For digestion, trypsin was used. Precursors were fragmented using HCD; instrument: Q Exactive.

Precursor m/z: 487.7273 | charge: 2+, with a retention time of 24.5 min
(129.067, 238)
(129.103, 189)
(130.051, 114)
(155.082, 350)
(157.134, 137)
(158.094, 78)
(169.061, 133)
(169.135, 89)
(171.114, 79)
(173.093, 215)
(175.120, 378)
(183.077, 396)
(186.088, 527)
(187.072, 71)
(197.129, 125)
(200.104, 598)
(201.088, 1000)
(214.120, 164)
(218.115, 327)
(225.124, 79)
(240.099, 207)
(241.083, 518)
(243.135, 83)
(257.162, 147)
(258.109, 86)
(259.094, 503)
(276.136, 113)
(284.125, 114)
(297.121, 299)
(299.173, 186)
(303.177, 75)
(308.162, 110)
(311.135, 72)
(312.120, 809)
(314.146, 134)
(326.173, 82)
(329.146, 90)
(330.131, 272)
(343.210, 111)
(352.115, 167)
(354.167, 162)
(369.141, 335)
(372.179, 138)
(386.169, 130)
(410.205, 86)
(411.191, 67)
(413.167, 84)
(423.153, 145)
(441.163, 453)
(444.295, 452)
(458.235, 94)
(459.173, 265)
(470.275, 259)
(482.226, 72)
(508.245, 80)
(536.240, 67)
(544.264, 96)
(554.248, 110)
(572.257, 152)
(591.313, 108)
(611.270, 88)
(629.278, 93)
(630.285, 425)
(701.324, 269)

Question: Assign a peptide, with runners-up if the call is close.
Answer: EAEELGQQA
Match confidence: 99%

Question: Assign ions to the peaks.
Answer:
a2	173.093
b2-H2O	183.077
y2-H2O	200.104
b2	201.088
y2	218.115
int. LGQ	299.173
b3-H2O	312.120
int. GQQ	314.146
y3-NH3	329.146
b3	330.131
int. EEL-H2O	354.167
int. EEL	372.179
y4-NH3	386.169
b4-H2O	441.163
b4	459.173
a5	544.264
b5-H2O	554.248
b5	572.257
b6-H2O	611.270
b6	629.278

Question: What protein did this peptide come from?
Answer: Gap junction alpha-8 protein (GJA8, P48165), residues 110 to 118.

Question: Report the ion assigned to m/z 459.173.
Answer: Identity of m/z 459.173: b4 - the first 4 residues (EAEE), charge 1+.

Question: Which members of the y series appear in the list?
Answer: y2.